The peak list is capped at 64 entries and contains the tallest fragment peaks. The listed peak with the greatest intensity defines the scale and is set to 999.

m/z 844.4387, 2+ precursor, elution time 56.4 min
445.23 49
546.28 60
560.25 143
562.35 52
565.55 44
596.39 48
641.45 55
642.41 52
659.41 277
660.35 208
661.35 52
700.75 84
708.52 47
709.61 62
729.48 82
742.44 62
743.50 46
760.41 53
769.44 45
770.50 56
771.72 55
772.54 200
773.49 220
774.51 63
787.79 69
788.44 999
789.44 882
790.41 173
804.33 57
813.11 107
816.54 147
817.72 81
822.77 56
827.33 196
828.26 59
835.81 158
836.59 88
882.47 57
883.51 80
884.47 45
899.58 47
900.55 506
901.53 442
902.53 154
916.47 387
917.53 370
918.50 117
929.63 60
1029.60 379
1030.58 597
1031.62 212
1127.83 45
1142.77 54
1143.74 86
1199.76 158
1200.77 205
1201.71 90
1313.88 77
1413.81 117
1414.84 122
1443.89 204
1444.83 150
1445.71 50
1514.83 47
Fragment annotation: y5 562.35; y7 788.44; y8 916.47; y9 1029.60; y10 1142.77; y11 1199.76; b5 546.28; b6 659.41; b7 772.54; b8 900.55; y7-H2O 770.50; y8-NH3 899.58; b6-H2O 641.45; b8-H2O 882.47; b8-NH3 883.51; prec-H2O²⁺ 835.81; b8-NH3 iso1 884.47
Proposed sequence: M[Oxidation]LDLGILQPESQTAR, very high, 99%
Molecular formula: C71H122N20O25S
Bonds covered: 6 of 14
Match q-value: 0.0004
Measured neutral mass: 1686.863 Da
Order not shown by the fragments: M1-L4, P9-E10, S11-R15

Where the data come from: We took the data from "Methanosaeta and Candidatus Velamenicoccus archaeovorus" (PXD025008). Recorded for this sample: run type: fraction series; organism: Methanosaeta and Candidatus Velamenicoccus archaeovorus (enrichment culture); material: cells; medium: methanogenic medium with limonene as carbon source; extract: 10 000 S pellet (10kS cells); fraction: gel slice 01. For digestion, trypsin was used. Mass spectrometer: LTQ Orbitrap Velos. Fragmentation method: CID. Fragment m/z values are accurate only to about 0.5.